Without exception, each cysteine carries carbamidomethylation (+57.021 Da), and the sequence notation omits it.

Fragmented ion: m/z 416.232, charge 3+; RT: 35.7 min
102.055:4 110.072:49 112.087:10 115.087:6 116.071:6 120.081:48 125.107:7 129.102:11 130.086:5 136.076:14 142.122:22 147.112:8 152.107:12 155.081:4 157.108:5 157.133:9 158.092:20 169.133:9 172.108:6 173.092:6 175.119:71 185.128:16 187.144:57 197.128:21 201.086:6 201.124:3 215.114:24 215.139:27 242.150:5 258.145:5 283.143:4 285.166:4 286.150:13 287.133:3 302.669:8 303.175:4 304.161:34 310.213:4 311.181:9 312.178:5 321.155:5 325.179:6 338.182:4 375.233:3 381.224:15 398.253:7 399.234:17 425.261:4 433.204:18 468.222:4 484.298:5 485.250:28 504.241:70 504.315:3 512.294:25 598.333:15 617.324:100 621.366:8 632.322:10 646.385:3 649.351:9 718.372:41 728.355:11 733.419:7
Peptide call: RQINHIFYR
ID confidence: very strong, 99%
Modifications: none
Formula: C57H87N19O13
Monoisotopic mass: 1245.6731 Da
Matched intensity: 39%
Observed mass: 1245.674 Da
Residues whose order the peaks leave open: R1-Q2
Marked peaks:
mz,ion
175.12,y1
110.07,immonium H
120.08,immonium F
718.37,y5-NH3
485.25,y3
512.29,b4
158.09,y1-NH3
381.22,b3-NH3
598.33,y4
136.08,immonium Y
632.32,b5-NH3
112.09,immonium R-NH3
649.35,b5
398.25,b3
325.18,b5++
157.11,y1-H2O
484.30,a4
321.16,y2-NH3
468.22,y3-NH3
285.17,b2
338.18,y2

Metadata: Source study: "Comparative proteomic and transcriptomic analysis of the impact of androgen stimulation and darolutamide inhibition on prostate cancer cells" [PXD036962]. Taxon: Homo sapiens. Recorded for this sample: strain: VCaP; material: prostate cancer cell line. Proteolysis was carried out with trypsin. Mass spectrometer Q Exactive Plus, fragmentation HCD.